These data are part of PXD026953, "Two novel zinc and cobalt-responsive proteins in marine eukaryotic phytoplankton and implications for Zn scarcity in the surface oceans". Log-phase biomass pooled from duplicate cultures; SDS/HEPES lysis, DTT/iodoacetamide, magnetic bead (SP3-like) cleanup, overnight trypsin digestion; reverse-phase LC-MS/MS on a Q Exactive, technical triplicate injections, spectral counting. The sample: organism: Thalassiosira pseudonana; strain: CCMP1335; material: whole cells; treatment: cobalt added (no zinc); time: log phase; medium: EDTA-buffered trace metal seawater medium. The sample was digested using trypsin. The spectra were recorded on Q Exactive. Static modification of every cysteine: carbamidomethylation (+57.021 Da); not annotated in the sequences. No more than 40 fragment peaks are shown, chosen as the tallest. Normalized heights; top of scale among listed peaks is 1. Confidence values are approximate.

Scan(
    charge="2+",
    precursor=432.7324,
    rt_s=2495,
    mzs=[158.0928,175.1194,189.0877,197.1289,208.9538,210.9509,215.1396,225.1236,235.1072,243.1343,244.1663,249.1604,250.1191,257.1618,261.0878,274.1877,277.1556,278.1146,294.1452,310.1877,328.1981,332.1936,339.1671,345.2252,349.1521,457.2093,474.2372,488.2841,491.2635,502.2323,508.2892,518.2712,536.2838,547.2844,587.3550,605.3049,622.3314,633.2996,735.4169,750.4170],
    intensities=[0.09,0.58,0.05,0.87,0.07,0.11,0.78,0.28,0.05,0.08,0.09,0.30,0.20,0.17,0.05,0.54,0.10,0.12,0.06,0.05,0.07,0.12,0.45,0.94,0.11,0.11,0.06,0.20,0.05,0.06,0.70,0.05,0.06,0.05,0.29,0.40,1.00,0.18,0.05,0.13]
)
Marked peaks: y5 622.3314; y3 345.2252; a2 215.1396; y4 508.2892; y1 175.1194; y2 274.1877; b3-18 339.1671; y5-17 605.3049; b2-18 225.1236; internal-NY-28 250.1191; y2-17 257.1618; internal-NY 278.1146; internal-NYA 349.1521; y1-17 158.0928; b2 243.1343; y3-17 328.1981; b4-18 502.2323; y6 735.4169; y4-17 491.2635; internal-YA 235.1072
ID: ELNYAVR
Match confidence: 99%
Mods: none
Molecular formula: C38H61N11O12
Share of listed intensity explained: 69%
Observed mass: 863.450 Da